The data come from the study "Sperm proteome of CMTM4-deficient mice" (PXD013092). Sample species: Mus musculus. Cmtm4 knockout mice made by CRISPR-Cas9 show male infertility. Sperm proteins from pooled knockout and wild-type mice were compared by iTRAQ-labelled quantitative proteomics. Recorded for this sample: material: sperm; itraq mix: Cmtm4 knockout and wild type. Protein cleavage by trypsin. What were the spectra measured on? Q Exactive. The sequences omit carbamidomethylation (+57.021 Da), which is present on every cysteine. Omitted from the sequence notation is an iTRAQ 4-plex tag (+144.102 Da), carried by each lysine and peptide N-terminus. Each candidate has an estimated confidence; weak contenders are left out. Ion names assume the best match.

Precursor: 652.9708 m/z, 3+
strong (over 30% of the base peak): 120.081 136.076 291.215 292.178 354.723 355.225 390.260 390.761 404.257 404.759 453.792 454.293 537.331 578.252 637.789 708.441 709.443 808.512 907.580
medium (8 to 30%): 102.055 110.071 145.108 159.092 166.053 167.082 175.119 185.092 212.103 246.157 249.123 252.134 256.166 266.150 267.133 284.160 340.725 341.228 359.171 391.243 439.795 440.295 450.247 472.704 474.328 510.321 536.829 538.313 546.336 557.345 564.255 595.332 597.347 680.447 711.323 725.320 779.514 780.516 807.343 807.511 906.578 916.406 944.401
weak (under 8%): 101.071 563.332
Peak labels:
immonium Q 101.071
y1-H2O 102.055
immonium H 110.071
immonium F 120.081
intact tag 145.108
a1 246.157
y2-H2O 249.123
y2 267.133
b7²⁺ 472.704
b9²⁺ 578.252
b11²⁺ 725.320
b6 807.343
a7 916.406
b7 944.401
Proposed peptide: EQTSGCHPNFFLQFT, probability 0.90
Share of listed intensity explained: 19%
Source protein: Probable isocitrate dehydrogenase [NAD] gamma 2, mitochondrial (Q8BPC6)
Protein positions: 382-396
Residues the ladder does not order: E1-C6, P8-N9, L12-Q13, F14-T15